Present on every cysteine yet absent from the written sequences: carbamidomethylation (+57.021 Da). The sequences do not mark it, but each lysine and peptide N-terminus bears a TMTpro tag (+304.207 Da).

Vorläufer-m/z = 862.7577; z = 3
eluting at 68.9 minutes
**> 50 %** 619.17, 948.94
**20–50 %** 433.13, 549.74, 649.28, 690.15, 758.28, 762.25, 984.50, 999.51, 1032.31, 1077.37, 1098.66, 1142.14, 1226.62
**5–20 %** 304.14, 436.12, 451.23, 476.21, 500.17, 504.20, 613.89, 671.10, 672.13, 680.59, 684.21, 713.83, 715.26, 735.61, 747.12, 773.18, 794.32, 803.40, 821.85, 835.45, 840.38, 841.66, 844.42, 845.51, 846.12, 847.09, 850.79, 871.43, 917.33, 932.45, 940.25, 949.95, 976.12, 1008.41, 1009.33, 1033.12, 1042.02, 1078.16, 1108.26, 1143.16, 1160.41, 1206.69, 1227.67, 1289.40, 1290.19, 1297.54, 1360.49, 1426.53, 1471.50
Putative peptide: N[-17.0265]DLQLQVQAEQDNLADAEER [uncertain]; alternatively NDLQ[-17.0265]LQVQAEQDNLADAEER [outside chance]
Same sequence; the site is what is uncertain.
Precursor neutral mass: 2585.251 Da
What each peak is for the first candidate:
- 304.14: y2
- 433.13: y3
- 500.17: b2-NH3 or b6^2+
- 504.20: y4
- 549.74: b7^2+
- 619.17: y5
- 649.28: b9^2+
- 680.59: y12^2+
- 690.15: y6
- 713.83: b10^2+
- 758.28: b4
- 794.32: y14^2+
- 803.40: y7
- 835.45: b12^2+
- 871.43: b5
- 917.33: y8
- 948.94: b14^2+
- 984.50: b15^2+
- 999.51: b6
- 1032.31: y9
- 1033.12: y9 isotope
- 1042.02: b16^2+
- 1077.37: b17^2+
- 1098.66: b7
- 1142.14: b18^2+
- 1160.41: y10
- 1206.69: b19^2+
- 1226.62: b8
- 1227.67: b8 isotope
- 1289.40: y11
- 1297.54: b9
- 1360.49: y12
- 1426.53: b10
- 1471.50: y13-NH3

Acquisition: Sample organism: Homo sapiens. The protein sample was treated with trypsin for digestion. Spectra were recorded on Orbitrap Fusion Lumos using CID fragmentation. Fragment masses are of low resolution, good to about 0.5 m/z.